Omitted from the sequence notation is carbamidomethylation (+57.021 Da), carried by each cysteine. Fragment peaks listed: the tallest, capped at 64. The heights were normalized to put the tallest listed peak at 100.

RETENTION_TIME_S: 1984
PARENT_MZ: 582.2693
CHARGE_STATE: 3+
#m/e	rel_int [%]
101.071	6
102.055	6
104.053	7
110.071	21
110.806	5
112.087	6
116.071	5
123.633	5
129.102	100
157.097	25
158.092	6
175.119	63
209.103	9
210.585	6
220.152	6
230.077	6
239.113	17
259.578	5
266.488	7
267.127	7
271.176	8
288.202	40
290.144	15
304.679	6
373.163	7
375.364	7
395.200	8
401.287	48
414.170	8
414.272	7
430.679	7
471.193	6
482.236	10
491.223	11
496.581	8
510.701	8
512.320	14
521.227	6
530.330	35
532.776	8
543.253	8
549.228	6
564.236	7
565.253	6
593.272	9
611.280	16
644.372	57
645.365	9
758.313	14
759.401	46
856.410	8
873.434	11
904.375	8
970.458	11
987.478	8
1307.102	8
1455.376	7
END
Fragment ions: 102.055 -> imm E | 104.053 -> imm M | 110.071 -> imm H | 112.087 -> imm R-17 | 129.102 -> a2 | 157.097 -> b2 | 158.092 -> y1-17 | 175.119 -> y1 | 230.077 -> int ND | 239.113 -> int TH | 271.176 -> y2-17 | 288.202 -> y2 | 395.200 -> b4 | 401.287 -> y3 | 482.236 -> b5 | 512.320 -> y4-18 | 530.330 -> y4 | 593.272 -> b6-18 | 611.280 -> b6 | 644.372 -> y5 | 758.313 -> b7 | 759.401 -> y6 | 856.410 -> y7-17 | 873.434 -> y7 | 970.458 -> y8-17 | 987.478 -> y8
Suggested sequence: GVTHSEM[Oxidation]NNDNELLR - 99%
PTMs: oxidation on M7 | Formula: C69H113N23O28S | Explained intensity: 72% | Bond coverage: 12 of 14 | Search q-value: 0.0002 | Source protein: Pirin N-terminal domain-containing protein (AXG93_2817s1390, A0A176W2P0) | Species: Marchantia polymorpha | Precursor neutral mass: 1743.786 Da | Residues whose order the peaks leave open: G1-V2, T3-H4

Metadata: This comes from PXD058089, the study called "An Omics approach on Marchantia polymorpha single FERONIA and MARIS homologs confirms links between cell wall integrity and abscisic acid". Source species: Marchantia polymorpha. Experimental condition: run type: fraction series; material: thallus with rhizoids; pooled conditions: Tak-1, Tak-2, Mpfer-1, Mpmri-1; extract: strong cation exchange fractionation; fraction: SCX fraction 7. The peptides come from proteins digested with trypsin. Spectra were acquired by HCD fragmentation; the instrument was Q Exactive Plus.